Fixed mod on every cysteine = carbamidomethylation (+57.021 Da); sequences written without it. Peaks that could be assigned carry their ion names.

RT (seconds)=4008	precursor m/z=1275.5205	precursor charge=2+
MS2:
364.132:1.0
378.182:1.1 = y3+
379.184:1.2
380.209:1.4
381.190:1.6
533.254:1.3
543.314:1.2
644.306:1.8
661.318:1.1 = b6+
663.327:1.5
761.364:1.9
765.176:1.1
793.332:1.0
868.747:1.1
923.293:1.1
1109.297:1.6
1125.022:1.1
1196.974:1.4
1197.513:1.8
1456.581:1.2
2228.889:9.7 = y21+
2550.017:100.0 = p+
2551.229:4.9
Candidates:
- ASYPELTSDM(ox)LCAGDMAGGNDACK (prob. 0.30)
- ASYPELTSDMLCAGDM(ox)AGGNDACK (prob. 0.25)
- none of these (prob. 0.45)
The site of the modification is ambiguous.

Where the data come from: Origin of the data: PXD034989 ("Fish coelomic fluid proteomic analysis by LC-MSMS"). The enzyme used for digestion was trypsin. Spectrometer: timsTOF Pro.